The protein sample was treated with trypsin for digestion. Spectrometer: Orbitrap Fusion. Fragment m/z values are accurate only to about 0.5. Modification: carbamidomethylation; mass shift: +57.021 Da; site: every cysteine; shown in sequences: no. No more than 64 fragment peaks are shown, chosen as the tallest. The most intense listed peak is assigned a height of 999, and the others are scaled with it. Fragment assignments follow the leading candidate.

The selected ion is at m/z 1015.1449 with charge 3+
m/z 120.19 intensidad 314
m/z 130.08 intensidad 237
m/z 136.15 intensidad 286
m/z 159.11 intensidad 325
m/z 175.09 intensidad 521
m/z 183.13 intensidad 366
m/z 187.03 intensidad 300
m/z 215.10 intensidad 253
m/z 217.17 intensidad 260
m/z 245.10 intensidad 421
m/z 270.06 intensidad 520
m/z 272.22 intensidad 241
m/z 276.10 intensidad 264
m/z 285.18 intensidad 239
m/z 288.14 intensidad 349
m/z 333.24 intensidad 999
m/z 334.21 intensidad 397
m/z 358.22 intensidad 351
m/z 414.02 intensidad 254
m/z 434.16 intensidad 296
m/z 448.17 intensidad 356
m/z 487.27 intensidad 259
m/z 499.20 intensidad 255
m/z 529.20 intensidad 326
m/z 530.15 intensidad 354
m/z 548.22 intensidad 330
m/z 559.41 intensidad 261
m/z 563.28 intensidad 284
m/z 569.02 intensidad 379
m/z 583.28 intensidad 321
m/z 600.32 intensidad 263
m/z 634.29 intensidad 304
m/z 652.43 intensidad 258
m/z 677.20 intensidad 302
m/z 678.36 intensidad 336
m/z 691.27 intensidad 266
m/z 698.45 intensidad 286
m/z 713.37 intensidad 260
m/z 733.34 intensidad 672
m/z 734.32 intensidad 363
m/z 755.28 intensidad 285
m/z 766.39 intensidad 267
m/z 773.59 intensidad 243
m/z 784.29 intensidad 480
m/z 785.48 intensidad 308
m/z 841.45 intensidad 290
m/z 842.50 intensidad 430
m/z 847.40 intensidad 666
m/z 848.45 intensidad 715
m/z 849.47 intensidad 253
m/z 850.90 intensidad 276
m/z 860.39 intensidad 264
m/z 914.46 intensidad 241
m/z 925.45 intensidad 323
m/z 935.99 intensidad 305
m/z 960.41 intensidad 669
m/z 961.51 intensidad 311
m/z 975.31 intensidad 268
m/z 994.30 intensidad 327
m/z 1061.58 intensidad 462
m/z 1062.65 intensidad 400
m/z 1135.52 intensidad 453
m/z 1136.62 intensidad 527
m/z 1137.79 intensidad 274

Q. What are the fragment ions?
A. 120.19: F immonium | 175.09: y1 | 272.22: b3 | 276.10: y2 | 333.24: y3 | 448.17: y4 | 499.20: b5 | 563.28: y5 | 713.37: b7 | 733.34: y7 | 734.32: y7 iso1 | 847.40: y8 | 860.39: b8 or y16-H2O^2+ | 960.41: y9 | 961.51: y9 iso1 | 1061.58: y10

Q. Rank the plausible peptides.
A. IASNLDVFGFELTADEMETLNGLDDGTR
Reliability: high
Runners-up: none in contention

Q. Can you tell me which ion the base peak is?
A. The m/z 333.24 peak is y3, meaning the last 3 residues (GTR), charge 1+.

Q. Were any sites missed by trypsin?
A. Missed sites: 0.

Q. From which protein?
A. Aldo-keto reductase MSMEG_2407/MSMEI_2346 (MSMEG_2407, A0QV09), residues 245 to 272.